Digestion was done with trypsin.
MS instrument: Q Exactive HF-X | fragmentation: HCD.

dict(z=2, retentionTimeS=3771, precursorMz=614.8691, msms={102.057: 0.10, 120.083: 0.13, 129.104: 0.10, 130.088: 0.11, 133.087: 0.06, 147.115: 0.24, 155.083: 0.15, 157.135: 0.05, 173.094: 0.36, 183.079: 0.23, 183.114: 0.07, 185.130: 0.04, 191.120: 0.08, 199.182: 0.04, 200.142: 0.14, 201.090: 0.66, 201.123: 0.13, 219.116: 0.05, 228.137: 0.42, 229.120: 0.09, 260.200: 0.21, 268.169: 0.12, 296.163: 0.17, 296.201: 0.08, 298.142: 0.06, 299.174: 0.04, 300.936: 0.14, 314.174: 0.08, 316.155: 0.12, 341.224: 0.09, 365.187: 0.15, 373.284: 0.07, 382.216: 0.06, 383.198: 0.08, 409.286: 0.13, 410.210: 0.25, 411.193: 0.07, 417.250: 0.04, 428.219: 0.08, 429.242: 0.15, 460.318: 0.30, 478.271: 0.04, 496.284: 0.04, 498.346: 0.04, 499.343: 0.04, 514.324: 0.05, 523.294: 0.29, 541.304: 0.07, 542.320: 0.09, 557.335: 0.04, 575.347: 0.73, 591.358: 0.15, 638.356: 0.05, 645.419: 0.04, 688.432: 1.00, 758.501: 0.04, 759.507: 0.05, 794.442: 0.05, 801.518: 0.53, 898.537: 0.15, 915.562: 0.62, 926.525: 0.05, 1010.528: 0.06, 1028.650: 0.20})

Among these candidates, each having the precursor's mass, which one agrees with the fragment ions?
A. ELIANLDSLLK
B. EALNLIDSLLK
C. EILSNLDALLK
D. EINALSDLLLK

Candidate B. Matched b and y ions: 7 for A, 13 for B, 3 for C and 7 for D.

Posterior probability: 0.99
Marked peaks: y1 147.115 | y2 260.200 | y3 373.284 | y4 460.318 | y5 575.347 | y6 688.432 | y7 801.518 | y8 915.562 | y9 1028.650 | b2 201.090 | b3 314.174 | b4 428.219 | b5 541.304 | y1-H2O 129.104 | y1-NH3 130.088 | y5-H2O 557.335 | y8-NH3 898.537 | b2-H2O 183.079 | b3-H2O 296.163 | b4-H2O 410.210 | b4-NH3 411.193 | b5-H2O 523.294 | a1 102.057 | a2 173.094 | internal AL-CO 157.135 | internal AL 185.130 | internal LN-CO 200.142 | internal LN 228.137 | internal ID 229.120 | internal IDS-H2O 298.142 | internal ALN 299.174 | internal IDS 316.155 | internal LNL 341.224 | internal LIDS 429.242